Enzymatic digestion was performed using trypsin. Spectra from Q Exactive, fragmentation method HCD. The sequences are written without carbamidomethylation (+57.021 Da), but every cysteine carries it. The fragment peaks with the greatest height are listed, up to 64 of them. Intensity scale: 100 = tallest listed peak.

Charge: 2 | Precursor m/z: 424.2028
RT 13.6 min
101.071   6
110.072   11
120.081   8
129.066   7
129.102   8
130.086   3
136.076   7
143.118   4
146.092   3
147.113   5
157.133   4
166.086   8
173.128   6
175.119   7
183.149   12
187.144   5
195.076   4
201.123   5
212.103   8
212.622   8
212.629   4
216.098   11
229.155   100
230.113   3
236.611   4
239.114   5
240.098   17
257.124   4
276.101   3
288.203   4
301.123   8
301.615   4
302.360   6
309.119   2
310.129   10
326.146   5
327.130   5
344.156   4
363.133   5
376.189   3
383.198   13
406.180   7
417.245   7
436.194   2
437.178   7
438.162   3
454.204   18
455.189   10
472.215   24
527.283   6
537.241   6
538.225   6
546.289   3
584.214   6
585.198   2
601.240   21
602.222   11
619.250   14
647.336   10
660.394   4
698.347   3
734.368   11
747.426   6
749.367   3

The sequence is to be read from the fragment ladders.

The precursor appears at m/z 424.2028 with charge 2+; its neutral mass is 846.391 Da.

Reading the b ions from the N-terminus, with a proton (1.007) as the start:
b2 257.124: +256.117 = tentatively Q + Q
b3 344.156: +87.032 = S
b4 472.215: +128.059 = Q
b5 619.250: +147.035 = M(+15.99)
From the last b ion up to MH+ less water: 210.14 = a gap that could be L/I + P

Sequence with mass gaps: {256.117}SQM[+15.9949]{210.14}.

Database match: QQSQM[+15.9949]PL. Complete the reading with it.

256.117 Da is QQ, whose residues add up to 256.117.
210.14 Da is PL, whose residues add up to 210.137.
Total: 846.391 Da calculated, 846.391 Da from the precursor.

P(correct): 98%
Assigned peaks: 101.071 is a1, 216.098 is internal QS, 229.155 is y2, 239.114 is b2-H2O, 240.098 is b2-NH3, 257.124 is b2, 276.101 is internal QM[+15.9949], 326.146 is b3-H2O, 327.130 is b3-NH3, 344.156 is b3, 363.133 is internal SQM[+15.9949], 376.189 is y3, 454.204 is b4-H2O, 455.189 is b4-NH3, 472.215 is b4, 527.283 is y5-CH4SO, 601.240 is b5-H2O, 602.222 is b5-NH3, 619.250 is b5